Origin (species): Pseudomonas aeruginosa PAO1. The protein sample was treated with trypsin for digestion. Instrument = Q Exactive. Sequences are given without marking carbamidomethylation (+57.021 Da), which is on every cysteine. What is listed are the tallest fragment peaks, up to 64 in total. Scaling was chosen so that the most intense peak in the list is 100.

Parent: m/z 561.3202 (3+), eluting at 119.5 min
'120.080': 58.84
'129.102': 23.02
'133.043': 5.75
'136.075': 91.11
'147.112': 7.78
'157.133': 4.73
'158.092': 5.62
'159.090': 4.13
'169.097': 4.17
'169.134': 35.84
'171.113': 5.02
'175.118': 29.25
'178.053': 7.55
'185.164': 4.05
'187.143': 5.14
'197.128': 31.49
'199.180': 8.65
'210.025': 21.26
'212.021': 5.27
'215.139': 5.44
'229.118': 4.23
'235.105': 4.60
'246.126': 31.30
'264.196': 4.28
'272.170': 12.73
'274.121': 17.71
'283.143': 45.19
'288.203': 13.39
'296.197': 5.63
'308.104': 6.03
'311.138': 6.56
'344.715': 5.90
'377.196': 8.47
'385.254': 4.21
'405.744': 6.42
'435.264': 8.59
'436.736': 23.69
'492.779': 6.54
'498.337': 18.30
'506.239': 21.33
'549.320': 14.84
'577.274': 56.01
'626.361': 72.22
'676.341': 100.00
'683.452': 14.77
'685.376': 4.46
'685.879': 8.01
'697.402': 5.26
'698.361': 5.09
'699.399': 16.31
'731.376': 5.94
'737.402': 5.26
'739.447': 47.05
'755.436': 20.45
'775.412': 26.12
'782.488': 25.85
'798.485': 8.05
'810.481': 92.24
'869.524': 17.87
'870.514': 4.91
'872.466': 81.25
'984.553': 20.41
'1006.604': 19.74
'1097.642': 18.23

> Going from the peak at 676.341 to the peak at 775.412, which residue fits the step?
Gap: 99.071 | Match: valine (V) | Residue mass: 99.068

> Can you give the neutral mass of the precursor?
1680.939 Da, from (m/z − 1.00728) × 3.

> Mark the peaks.
175.118 (y1), 377.196 (y3), 506.239 (y4), 577.274 (y5), 676.341 (y6), 775.412 (y7), 872.466 (y8), 436.736 (y8^2), 626.361 (b5), 739.447 (b6), 810.481 (b7), 405.744 (b7^2), 1006.604 (b9), 158.092 (y1-NH3), 698.361 (y13-NH3^2), 782.488 (a7), 169.097 (AP internal), 169.134 (PV-CO internal), 171.113 (VA internal), 197.128 (PV internal), 229.118 (LD internal), 296.197 (PVV internal)

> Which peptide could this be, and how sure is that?
IRQLDIAPVVAEAMR
Match probability: 99%
Not ruled out: none in contention

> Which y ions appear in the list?
y1, y3, y4, y5, y6, y7 and y8.

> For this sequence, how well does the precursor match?
Calculated m/z: 561.3188; error: +2.5 ppm.

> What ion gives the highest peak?
The m/z 676.341 peak is y6, meaning the last 6 residues (VAEAMR), charge 1+.